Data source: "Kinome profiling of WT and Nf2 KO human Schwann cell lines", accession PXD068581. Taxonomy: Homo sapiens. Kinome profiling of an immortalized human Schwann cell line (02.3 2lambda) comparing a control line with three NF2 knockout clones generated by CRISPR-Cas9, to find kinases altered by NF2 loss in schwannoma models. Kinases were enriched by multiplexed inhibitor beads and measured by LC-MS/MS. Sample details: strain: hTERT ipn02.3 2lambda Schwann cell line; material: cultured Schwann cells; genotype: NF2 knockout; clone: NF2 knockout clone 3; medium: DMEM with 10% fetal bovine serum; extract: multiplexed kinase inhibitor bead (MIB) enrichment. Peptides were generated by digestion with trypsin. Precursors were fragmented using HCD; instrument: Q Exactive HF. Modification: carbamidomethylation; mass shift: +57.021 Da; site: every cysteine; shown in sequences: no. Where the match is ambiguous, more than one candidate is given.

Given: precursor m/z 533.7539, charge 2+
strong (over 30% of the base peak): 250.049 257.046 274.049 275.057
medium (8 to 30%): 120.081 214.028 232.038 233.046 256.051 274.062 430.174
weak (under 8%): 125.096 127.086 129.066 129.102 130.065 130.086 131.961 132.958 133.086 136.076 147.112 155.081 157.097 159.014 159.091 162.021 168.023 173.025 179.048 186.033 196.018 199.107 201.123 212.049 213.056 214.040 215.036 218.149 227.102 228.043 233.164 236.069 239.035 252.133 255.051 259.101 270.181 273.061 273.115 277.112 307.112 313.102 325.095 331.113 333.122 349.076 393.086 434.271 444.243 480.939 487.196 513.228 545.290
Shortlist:
- GVLFYGPPGC (prob. 0.90)
PTMs: only the fixed ones | Formula: C50H71N11O13S | Theoretical neutral mass: 1065.4954 Da | Share of listed intensity explained: 13% | From protein: Transitional endoplasmic reticulum ATPase (VCP, P55072) | Taxon: Homo sapiens
Peak labels:
| m/z | ion |
|---|---|
| 179.048 | y1 |
| 236.069 | y2 |
| 333.122 | y3 |
| 430.174 | y4 |
| 487.196 | y5 |
| 157.097 | b2 |
| 270.181 | b3 |
| 129.102 | a2 |
| 120.081 | imm(F) |
| 136.076 | imm(Y) |